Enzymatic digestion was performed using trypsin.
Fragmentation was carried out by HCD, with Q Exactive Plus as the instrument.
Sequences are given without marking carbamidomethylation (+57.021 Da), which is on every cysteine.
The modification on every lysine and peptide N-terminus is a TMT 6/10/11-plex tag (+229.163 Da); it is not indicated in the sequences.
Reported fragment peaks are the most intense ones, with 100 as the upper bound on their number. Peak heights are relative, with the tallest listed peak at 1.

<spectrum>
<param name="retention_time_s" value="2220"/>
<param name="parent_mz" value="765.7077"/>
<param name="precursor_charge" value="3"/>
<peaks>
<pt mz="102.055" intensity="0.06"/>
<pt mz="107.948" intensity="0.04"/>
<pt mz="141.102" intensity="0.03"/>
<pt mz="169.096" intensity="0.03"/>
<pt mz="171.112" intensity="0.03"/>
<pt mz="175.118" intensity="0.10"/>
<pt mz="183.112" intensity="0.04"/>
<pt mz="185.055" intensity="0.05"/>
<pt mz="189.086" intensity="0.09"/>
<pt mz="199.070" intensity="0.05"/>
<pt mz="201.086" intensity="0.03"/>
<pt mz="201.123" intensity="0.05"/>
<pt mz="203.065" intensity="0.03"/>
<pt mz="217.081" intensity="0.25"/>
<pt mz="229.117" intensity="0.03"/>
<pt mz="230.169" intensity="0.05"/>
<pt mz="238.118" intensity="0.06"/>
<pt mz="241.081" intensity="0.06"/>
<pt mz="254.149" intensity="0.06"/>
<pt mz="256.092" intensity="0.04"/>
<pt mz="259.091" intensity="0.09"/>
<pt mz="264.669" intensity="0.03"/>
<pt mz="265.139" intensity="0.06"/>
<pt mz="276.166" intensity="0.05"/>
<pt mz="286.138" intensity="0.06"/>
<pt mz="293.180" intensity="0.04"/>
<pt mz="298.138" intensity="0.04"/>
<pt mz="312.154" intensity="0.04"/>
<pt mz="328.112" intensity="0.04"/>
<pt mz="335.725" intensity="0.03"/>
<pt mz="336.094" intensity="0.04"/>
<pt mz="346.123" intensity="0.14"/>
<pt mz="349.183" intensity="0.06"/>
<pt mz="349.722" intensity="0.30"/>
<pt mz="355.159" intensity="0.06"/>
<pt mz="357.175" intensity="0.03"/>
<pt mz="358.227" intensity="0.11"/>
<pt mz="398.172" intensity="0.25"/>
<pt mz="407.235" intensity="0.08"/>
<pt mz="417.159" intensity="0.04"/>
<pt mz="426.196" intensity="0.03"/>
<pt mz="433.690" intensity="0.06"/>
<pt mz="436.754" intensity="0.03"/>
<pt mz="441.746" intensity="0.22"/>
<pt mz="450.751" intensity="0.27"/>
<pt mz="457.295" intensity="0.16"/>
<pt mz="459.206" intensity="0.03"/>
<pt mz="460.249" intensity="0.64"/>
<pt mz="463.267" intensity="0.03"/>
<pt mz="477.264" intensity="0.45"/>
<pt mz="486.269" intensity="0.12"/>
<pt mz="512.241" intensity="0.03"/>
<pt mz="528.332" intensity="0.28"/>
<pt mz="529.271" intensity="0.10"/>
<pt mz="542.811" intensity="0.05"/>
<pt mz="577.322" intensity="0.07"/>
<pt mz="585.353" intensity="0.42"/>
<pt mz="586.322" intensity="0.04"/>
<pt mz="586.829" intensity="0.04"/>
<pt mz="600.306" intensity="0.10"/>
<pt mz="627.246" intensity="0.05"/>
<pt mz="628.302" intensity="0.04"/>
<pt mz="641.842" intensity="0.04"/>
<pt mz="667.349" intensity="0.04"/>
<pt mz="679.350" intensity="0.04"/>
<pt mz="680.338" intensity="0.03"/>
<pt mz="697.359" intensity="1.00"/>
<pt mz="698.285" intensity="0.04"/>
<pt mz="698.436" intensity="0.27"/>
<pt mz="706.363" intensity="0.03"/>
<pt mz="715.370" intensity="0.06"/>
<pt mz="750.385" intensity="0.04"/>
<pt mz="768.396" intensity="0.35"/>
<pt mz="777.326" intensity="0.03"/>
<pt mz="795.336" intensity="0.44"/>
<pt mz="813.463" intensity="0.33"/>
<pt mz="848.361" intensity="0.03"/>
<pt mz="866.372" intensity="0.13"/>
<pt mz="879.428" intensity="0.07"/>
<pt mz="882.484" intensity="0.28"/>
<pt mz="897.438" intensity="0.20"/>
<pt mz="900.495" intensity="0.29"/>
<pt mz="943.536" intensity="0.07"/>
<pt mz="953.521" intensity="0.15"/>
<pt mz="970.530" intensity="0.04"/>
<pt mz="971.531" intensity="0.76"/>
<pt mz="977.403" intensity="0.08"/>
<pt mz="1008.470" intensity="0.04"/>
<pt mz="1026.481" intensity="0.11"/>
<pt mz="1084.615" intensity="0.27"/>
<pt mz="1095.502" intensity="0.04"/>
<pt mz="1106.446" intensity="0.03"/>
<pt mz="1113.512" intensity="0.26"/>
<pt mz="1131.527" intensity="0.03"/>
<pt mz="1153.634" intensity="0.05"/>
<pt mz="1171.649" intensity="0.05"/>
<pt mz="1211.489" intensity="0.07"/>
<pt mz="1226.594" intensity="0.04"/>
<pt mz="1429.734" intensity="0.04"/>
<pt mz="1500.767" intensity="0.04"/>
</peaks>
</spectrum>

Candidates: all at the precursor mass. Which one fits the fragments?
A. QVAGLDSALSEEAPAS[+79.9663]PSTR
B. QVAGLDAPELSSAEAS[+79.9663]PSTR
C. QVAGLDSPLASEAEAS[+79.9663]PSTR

The peptide is QVAGLDSALSEEAPAS[+79.9663]PSTR (A).

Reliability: secure
Peak annotations:
ion	m/z
y1	175.118
y2	276.166
y4	460.249
y5	627.246
y6	698.285
y7	795.336
y7++	398.172
y8	866.372
y8++	433.690
y11	1211.489
b1	358.227
b2	457.295
b3	528.332
b4	585.353
b5	698.436
b6	813.463
b7	900.495
b8	971.531
b9	1084.615
b10	1171.649
b12	1429.734
b13	1500.767
y5-H3PO4	529.271
y5-H3PO4++	265.139
y6-H3PO4	600.306
y7-H3PO4	697.359
y7-H2O	777.326
y7-H3PO4++	349.183
y8-H3PO4	768.396
y8-H2O	848.361
y9-H3PO4	897.438
y9-H2O	977.403
y10-H3PO4	1026.481
y10-H2O	1106.446
y11-H3PO4	1113.512
y12-H3PO4	1226.594
b7-H2O	882.484
b8-H2O	953.521
b10-H2O	1153.634
a8	943.536
int AP-CO	141.102
int AP	169.096
int VA	171.112
int LS-H2O	183.112
int DS-H2O	185.055
int ST	189.086
int SE-H2O	199.070
int EA	201.086
int LS	201.123
int DS	203.065
int SE	217.081
int LD	229.117
int EE-H2O	241.081
int EE	259.091
int GLD	286.138
int EAP	298.138
int SEE-H2O	328.112
int PAS[+79.9663]	336.094
int SEE	346.123
int AGLD	357.175
int SEEA	417.159
int LSEE	459.206
imm E	102.055
intact tag	230.169